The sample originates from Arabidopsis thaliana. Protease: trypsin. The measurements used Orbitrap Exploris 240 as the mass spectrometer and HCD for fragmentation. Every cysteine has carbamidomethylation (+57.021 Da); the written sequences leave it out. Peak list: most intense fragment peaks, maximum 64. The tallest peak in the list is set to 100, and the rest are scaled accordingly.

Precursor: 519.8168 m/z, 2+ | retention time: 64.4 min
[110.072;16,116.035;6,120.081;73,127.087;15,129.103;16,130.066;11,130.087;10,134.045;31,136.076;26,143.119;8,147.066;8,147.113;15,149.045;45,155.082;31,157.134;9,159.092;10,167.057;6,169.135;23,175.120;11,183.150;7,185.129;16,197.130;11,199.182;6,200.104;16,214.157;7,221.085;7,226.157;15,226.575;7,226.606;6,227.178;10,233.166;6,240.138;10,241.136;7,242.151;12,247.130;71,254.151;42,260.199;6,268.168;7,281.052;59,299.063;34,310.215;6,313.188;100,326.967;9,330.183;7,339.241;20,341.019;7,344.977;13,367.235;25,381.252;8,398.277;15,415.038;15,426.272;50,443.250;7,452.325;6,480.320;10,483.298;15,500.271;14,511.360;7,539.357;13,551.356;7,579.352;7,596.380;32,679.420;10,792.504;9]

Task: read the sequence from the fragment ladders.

The neutral mass calculated from the precursor m/z 519.8168 and charge 2+ is 1037.619 Da.

y series, read from the C-terminus, starting from water plus a proton (19.018):
y1 134.045: +115.027 = D
y2 247.130: +113.085 = L/I
y4 443.250: +196.120 = perhaps P + V (order unknown)
y5 500.271: +57.021 = G
What is left from the last y ion to MH+: 538.36 = an unassigned stretch

b ladder from the N-terminus, baseline proton = 1.007:
b2 185.129: +184.122 = perhaps A + L/I (order unknown)
b3 313.188: +128.059 = Q
b4 426.272: +113.084 = L/I
b5 539.357: +113.085 = L/I
b6 596.380: +57.023 = G
b8 792.504: +196.124 = perhaps P + V (order unknown)
Subtracting water and the last b ion from MH+: 228.11 = perhaps D + L/I, or E + V, or M + P (order unknown)

That gives [184.122]QLLG[196.124]LD; these steps do not settle the rest. L stands for leucine or isoleucine, which have the same mass.

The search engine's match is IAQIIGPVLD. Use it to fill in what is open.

184.122 Da is IA, whose residues add up to 184.121.
196.124 Da is PV, whose residues add up to 196.121.
Its calculated mass is 1037.612 Da, and the precursor gives 1037.619.

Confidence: 99%
Peak labels: y(1)-H2O 116.04 | y(1) 134.05 | a(2) 157.13 | b(2) 185.13 | y(2) 247.13 | GPV internal 254.15 | IGP internal 268.17 | PVL internal 310.22 | b(3) 313.19 | IGPV internal 367.24 | IIGP internal 381.25 | a(4) 398.28 | b(4) 426.27 | y(4) 443.25 | y(5) 500.27 | a(5) 511.36 | b(5) 539.36 | b(6)-NH3 579.35 | b(6) 596.38 | b(8) 792.50